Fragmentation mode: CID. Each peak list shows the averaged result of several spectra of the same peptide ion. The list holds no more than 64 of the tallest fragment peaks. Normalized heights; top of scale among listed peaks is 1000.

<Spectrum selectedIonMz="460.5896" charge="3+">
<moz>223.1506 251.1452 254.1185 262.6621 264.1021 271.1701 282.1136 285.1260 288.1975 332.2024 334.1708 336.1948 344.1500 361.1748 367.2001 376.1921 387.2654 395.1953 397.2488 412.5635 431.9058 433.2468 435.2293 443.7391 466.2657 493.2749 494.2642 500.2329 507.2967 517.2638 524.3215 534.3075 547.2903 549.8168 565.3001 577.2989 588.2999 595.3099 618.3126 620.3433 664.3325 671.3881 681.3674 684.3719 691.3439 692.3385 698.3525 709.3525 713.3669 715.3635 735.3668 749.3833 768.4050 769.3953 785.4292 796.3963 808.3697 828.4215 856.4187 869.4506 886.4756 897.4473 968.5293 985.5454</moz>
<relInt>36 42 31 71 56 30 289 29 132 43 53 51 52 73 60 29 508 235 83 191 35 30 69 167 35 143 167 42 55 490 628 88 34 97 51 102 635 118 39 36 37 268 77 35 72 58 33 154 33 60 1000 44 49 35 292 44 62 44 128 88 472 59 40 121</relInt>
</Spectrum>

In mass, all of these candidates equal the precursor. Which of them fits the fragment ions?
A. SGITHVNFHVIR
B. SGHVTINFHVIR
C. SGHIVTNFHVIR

Best fit: C

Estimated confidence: 0.99
Assignments: 524.3215 is y4+; 387.2654 is y3+; 886.4756 is y7+; 785.4292 is y6+; 282.1136 is b3+; 671.3881 is y5+; 395.1953 is b4+; 412.5635 is y10+++; 443.7391 is y7++; 494.2642 is b5+; 709.3525 is b7+; 493.2749 is y8++; 288.1975 is y2+; 856.4187 is b8+; 985.5454 is y8+; 595.3099 is b6+; 577.2989 is b6-H2O+; 549.8168 is y9++; 869.4506 is y7-NH3+; 691.3439 is b7-H2O+; 262.6621 is y4++; 435.2293 is y7-NH3++; 367.2001 is a4+; 692.3385 is b7-H2O+ isotope; 264.1021 is b3-H2O+; 507.2967 is y4-NH3+; 336.1948 is y5++; 768.4050 is y6-NH3+; 828.4215 is a8+; 251.1452 is int. HI; 223.1506 is int. HI-CO; 466.2657 is a5+; 769.3953 is y6-NH3+ isotope; 254.1185 is a3+; 271.1701 is y2-NH3+; 285.1260 is int. FH